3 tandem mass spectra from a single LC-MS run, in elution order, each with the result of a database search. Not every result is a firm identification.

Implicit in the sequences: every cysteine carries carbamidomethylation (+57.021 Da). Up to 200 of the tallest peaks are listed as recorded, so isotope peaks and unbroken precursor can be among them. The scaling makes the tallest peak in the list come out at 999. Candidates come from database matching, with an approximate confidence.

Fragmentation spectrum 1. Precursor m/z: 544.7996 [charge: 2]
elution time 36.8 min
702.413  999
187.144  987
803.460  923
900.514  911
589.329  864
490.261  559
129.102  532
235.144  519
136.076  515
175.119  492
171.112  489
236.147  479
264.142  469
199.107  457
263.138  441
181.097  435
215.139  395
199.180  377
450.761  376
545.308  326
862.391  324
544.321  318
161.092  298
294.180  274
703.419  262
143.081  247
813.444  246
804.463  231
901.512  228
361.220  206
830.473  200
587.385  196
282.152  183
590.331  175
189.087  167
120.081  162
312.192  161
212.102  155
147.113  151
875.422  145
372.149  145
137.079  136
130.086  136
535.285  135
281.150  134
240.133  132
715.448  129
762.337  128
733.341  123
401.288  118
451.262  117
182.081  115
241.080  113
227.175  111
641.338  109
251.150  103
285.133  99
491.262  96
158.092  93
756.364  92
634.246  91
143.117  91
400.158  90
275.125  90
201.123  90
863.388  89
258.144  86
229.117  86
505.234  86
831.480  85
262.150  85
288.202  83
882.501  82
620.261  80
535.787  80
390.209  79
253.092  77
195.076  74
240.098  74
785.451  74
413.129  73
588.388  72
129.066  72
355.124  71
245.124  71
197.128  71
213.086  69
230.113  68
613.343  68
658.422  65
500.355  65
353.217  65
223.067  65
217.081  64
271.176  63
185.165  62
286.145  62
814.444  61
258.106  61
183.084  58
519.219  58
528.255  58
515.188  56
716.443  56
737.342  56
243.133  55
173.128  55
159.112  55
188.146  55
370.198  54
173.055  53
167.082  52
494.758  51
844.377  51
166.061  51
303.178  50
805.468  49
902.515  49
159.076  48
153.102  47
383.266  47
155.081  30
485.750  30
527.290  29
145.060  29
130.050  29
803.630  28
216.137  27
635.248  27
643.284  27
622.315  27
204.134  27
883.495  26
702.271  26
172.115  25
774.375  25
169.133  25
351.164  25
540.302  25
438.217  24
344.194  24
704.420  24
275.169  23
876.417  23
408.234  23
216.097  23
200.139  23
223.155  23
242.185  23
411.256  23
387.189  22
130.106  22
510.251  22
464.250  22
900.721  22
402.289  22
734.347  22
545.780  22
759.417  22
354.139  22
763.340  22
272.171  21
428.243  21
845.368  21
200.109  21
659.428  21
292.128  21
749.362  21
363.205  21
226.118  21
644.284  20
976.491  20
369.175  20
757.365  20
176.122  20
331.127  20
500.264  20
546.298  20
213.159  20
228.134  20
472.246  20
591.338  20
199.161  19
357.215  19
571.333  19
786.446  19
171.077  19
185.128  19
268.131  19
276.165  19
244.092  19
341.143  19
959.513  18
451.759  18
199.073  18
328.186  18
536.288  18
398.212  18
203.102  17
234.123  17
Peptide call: EKELKDAQK
Assignment confidence: 0.50
Labelled peaks:
y6 702.413
y5 589.329
y1-H2O 129.102
y6 isotope 703.419
y7-H2O 813.444
y5 isotope 590.331
y1 147.113
y1-NH3 130.086
b2-H2O 240.133
b2 258.144
y7-H2O isotope 814.444
y6 2nd isotope 704.420
y2 275.169
b3 387.189
y1-H2O isotope 130.106
b3-H2O 369.175
b4 500.264
y5 2nd isotope 591.338

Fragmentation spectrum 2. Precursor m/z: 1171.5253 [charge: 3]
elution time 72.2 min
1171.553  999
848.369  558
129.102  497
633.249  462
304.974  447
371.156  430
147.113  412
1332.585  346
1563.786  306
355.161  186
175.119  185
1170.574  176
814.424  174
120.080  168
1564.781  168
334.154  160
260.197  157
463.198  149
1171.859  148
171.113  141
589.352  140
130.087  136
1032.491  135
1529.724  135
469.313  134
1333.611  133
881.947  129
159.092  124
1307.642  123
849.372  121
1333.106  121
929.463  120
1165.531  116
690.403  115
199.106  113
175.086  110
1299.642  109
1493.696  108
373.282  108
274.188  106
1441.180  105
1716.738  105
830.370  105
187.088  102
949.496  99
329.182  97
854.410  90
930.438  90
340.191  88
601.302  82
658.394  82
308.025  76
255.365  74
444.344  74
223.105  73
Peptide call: no reliable match

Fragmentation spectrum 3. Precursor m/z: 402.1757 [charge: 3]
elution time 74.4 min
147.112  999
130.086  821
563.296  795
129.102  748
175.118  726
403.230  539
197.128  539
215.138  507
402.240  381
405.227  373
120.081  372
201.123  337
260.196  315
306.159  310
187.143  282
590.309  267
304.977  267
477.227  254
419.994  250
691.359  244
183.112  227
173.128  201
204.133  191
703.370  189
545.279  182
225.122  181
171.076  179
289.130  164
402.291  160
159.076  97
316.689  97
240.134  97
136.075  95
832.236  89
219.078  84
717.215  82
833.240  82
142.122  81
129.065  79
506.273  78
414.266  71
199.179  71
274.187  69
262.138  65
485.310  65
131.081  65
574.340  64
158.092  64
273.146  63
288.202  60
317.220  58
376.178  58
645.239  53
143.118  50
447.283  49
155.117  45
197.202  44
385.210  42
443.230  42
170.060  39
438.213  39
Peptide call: unassigned

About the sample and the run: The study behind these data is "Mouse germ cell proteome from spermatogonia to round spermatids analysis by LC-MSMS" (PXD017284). Taxonomy: Mus musculus. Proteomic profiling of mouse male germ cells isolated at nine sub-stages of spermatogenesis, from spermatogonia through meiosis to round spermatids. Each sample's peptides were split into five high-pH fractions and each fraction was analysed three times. Sample conditions: material: male germ cells; time: round spermatids; fraction: fraction 1. Protein cleavage by trypsin. Mass spectrometer: Q Exactive HF. Fragmentation method: HCD.